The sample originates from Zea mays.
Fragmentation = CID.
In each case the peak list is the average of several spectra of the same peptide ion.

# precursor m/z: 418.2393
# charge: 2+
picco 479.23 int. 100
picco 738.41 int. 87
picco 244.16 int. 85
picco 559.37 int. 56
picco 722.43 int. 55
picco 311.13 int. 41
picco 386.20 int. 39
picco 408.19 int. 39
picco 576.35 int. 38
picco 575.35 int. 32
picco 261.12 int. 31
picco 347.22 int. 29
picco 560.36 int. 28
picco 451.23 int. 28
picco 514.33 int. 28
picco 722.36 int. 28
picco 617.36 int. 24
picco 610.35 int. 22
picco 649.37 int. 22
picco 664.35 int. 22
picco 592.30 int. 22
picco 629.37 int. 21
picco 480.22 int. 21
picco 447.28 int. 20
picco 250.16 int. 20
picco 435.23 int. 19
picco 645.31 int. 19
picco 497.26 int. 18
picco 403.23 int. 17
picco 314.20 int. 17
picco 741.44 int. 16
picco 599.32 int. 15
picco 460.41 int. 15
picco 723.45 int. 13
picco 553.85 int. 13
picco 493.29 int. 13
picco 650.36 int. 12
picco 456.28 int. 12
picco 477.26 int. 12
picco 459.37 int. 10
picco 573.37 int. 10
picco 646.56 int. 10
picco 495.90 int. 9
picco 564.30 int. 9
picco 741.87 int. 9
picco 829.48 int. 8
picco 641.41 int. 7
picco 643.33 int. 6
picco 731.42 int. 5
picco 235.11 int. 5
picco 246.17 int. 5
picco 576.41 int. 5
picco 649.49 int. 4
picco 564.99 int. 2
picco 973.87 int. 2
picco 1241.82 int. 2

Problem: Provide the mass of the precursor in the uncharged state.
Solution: Taking the proton mass 1.00728 off the m/z and then multiplying by 2 gives 834.464 Da.

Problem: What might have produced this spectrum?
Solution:
- PYFALPK - 98%

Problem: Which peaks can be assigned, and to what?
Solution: 244.16 is y2, 261.12 is b2, 408.19 is b3, 451.23 is a4, 479.23 is b4, 480.22 is b4 iso1, 564.30 is a5, 575.35 is y5, 592.30 is b5, 738.41 is y6

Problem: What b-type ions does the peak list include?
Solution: b2, b3, b4 and b5.

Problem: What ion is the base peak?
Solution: m/z 479.23, ion b4, the first 4 residues (PYFA), charge 1+.

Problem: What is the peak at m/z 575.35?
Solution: mz=575.35; ion=y5; description=the last 5 residues (FALPK), charge 1+